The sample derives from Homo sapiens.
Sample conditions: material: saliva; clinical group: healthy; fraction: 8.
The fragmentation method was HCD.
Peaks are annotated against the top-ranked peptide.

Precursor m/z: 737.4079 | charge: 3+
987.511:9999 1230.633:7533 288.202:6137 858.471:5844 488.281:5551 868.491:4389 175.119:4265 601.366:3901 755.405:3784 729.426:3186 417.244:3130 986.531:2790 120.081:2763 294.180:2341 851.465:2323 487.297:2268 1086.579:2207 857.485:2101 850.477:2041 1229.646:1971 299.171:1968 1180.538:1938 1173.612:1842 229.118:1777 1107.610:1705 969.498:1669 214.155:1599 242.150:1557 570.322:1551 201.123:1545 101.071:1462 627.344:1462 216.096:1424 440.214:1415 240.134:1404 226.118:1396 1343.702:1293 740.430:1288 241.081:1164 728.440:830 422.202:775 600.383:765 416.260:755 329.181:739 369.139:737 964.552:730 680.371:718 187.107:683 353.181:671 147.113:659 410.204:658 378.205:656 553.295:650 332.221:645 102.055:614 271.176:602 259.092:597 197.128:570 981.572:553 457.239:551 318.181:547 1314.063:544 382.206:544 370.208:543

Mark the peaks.
m/z 175.119: y1 +R
m/z 288.202: y2 +L
m/z 416.260: y3 +Q
m/z 487.297: y4 +A
m/z 600.383: y5 +L
m/z 728.440: y6 +Q
m/z 857.485: y7 +E
m/z 986.531: y8 +E
m/z 1229.646: y11 +GSV
m/z 242.150: b2 +QL
m/z 329.181: b3 +S
m/z 457.239: b4 +Q
m/z 570.322: b5 +I
m/z 755.405: b7 +QG
m/z 868.491: b8 +L
m/z 981.572: b9 +I
m/z 271.176: y2-NH3
m/z 969.498: y8-NH3
m/z 440.214: b4-NH3
m/z 553.295: b5-NH3
m/z 680.371: b6-H2O
m/z 850.477: b8-H2O
m/z 851.465: b8-NH3
m/z 964.552: b9-NH3
m/z 1107.610: b11-H2O
m/z 101.071: a1
m/z 214.155: a2
m/z 187.107: int SV
m/z 201.123: int LS
m/z 216.096: int SQ
m/z 229.118: int VE
m/z 241.081: int EE-H2O
m/z 259.092: int EE
m/z 299.171: int IQG
m/z 370.208: int QIQ
m/z 102.055: imm(E)

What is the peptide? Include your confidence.
1) QLSQIQGLIGSVEEQLAQLR: confident, 99%

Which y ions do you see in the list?
y1, y2, y3, y4, y5, y6, y7, y8 and y11.

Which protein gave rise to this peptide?
Keratin, type I cytoskeletal 16 (KRT16, P08779), residues 371 to 390; the same sequence is also encoded elsewhere (other genes: 1).

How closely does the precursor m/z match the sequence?
Taking 737.4095 as the calculated m/z, the error equals -2.2 ppm.

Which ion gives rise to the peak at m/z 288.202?
The peak at m/z 288.202 comes from y2, that is, the last 2 residues (LR), charge 1+.